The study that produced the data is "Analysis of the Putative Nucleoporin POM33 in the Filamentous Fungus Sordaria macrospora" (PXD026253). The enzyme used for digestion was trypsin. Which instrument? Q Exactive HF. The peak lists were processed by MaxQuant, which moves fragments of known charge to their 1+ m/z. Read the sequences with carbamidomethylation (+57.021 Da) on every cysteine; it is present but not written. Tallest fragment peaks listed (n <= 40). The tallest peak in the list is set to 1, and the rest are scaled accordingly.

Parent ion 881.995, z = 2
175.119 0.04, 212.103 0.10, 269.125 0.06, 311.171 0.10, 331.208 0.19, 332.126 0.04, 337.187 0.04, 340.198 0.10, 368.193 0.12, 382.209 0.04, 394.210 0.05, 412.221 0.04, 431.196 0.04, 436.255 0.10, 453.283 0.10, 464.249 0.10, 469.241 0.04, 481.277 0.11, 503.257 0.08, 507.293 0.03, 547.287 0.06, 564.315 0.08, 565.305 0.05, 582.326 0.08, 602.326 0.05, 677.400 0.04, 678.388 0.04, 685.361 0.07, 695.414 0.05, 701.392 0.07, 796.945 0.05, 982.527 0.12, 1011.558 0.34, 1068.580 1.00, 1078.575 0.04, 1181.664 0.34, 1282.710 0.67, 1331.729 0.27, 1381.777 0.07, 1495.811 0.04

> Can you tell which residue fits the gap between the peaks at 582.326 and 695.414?
The separation is 113.088, consistent with leucine or isoleucine (L/I) at residue mass 113.084.

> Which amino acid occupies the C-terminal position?
R = arginine.

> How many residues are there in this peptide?
It has 18 residues.

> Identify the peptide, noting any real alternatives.
IGPNVTIGPNVVVGDGVR (confidence 99%)

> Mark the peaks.
y1+ at 175.119, y3+ at 331.208, y5+ at 503.257, y6+ at 602.326, y7+ at 701.392, y10+ at 1011.558, y11+ at 1068.580, y12+ at 1181.664, y13+ at 1282.710, y14+ at 1381.777, y15+ at 1495.811, y16++ at 796.945, b4+ at 382.209, b5+ at 481.277, b6+ at 582.326, b7+ at 695.414, b5-NH3+ at 464.249, b6-H2O+ at 564.315, b6-NH3+ at 565.305, b7-H2O+ at 677.400, b7-NH3+ at 678.388, a5+ at 453.283, int(PN) at 212.103, int(GPN) at 269.125, int(PNV) at 311.171, int(GPNV) at 368.193, int(PNVT) at 412.221

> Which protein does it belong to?
Mannose-1-phosphate guanyltransferase (SMACR_07928, A0A8S8ZBS7), residues 272 to 289.

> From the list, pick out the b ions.
b4, b5, b6 and b7.